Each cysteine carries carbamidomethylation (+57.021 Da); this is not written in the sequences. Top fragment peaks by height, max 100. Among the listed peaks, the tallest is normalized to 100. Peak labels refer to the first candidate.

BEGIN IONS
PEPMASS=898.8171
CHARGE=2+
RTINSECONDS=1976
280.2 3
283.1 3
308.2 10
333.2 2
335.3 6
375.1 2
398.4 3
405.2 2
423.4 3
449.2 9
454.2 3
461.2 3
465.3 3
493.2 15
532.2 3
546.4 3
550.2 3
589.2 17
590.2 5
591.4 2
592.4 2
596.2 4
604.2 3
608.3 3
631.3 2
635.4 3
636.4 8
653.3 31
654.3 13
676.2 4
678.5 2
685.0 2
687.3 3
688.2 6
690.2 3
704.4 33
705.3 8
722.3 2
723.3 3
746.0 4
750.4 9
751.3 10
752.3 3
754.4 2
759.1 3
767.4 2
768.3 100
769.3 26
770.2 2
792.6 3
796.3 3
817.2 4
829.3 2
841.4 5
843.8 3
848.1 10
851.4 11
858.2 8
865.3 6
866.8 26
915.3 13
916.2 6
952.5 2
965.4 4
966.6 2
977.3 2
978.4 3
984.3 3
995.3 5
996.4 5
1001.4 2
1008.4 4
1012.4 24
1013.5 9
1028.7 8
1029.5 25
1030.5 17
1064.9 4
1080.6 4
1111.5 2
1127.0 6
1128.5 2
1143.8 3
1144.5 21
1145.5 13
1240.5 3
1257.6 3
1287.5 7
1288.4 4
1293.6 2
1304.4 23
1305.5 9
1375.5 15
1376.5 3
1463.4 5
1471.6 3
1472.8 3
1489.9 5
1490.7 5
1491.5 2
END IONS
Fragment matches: y2 (335.3); y3 (449.2); y7 (915.3); y8 (1029.5); y10 (1304.4); y11 (1375.5); b2 (308.2); b4 (493.2); y10-NH3 (1287.5); y12-H2O (1471.6); b3-NH3 (405.2); b7-NH3 (865.3); a2 (280.2); a4 (465.3); a8 (1001.4); y5 or b5 (653.3); y6-H2O or b6-H2O (750.4); b6-NH3 or y6-NH3 (751.3); y6 or b6 (768.3); b8-NH3 or y8-NH3 (1012.4); y9 or b9 (1144.5); y7 isotope (916.2); y8 isotope (1030.5); y10-NH3 isotope (1288.4); y10 isotope (1305.5); y11 isotope (1376.5)
Peptide call: FCNACDNFN(+0.98)GM(+15.99)NCR
Estimated confidence: 60%

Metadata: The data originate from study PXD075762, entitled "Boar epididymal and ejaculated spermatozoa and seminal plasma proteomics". The sample under study is from Sus scrofa domesticus. The sample: strain: Pietrain; material: epididymal spermatozoa; health: mature fertile; fraction: gel band 15; extract: SDS extraction, SDS-PAGE in-gel tryptic digest. Cleaved with trypsin. Mass spectrometer: LTQ Orbitrap Velos. Fragmentation method: CID. Low-resolution MS/MS; allow 0.5 m/z on fragment masses.